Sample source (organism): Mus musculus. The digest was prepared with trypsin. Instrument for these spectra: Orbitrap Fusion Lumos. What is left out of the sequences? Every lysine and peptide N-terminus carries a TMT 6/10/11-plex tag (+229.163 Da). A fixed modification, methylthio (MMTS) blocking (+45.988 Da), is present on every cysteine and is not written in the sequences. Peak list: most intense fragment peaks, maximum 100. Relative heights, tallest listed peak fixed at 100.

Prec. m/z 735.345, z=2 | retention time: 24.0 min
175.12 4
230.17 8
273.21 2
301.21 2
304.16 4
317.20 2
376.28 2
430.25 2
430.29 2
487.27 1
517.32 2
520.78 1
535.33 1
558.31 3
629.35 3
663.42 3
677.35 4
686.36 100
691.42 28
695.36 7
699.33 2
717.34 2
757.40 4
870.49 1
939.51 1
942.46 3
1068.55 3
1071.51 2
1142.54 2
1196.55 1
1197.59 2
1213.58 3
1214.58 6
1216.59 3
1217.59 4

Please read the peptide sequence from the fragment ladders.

In neutral form, the 2+ precursor at m/z 735.345 has a mass of 1468.675 Da.

Here is the b series, read from the N-terminus and starting from a proton (1.007):
b1 301.21: +300.20 = A with the terminal +229.16
b2 430.25: +129.04 = E
b3 487.27: +57.02 = G
b4 558.31: +71.04 = A
b5 629.35: +71.04 = A
b6 757.40: +128.05 = Q
b7 870.49: +113.09 = L/I
End of the b ladder to MH+ - H2O: 581.18 = a stretch of undetermined residues

Together the steps give AEGAAQL(581.18 Da), with each open stretch written as its mass. Leu and Ile weigh the same, so both are written L.

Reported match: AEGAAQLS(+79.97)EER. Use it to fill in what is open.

S(+79.97)EER weighs 581.185, for the gap of 581.18.
Calculated mass 1468.676 Da; observed 1468.675 Da.

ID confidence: very strong, 99%
Peak labels: 175.12 (y1); 230.17 (tag ion); 273.21 (a1); 301.21 (b1); 304.16 (y2); 430.25 (b2); 487.27 (b3); 558.31 (b4); 629.35 (b5); 686.36 (p-H3PO4(2+)); 757.40 (b6); 870.49 (b7); 939.51 (b8-H3PO4); 942.46 (y9-H3PO4); 1068.55 (b9-H3PO4); 1071.51 (y10-H3PO4); 1197.59 (b10-H3PO4)